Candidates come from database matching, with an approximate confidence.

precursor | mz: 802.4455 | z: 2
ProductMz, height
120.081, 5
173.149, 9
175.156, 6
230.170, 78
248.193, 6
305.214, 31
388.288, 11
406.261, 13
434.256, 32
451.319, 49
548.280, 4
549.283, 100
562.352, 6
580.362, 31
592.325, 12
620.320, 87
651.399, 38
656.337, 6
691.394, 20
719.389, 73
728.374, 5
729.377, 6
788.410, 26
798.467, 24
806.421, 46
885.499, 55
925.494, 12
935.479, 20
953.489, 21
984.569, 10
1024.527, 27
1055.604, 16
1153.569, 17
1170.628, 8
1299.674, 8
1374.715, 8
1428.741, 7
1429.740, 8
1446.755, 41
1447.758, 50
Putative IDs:
1) [TMTpro]-EDAVSFAEK[TMTpro], 99%
Modified residues: a TMTpro tag on the N-terminus and a TMTpro tag on K9; Calculated mass: 1602.8750 Da; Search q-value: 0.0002; Organism: Homo sapiens; Residues the ladder does not order: none
Ion assignments: 120.081 Imm-F; 305.214 tag ion; 406.261 a1; 434.256 b1; 451.319 y1; 549.283 b2; 562.352 y2-H2O; 580.362 y2; 592.325 a3; 620.320 b3; 651.399 y3; 691.394 a4; 719.389 b4; 788.410 b5-H2O; 798.467 y4; 806.421 b5; 885.499 y5; 925.494 a6; 935.479 b6-H2O; 953.489 b6; 984.569 y6; 1024.527 b7; 1055.604 y7; 1153.569 b8; 1170.628 y8

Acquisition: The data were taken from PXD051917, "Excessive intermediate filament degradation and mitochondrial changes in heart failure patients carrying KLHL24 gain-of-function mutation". Species: Homo sapiens. The digesting enzyme was trypsin. The fragmentation method was HCD, and the measurements were made on Orbitrap Exploris 480.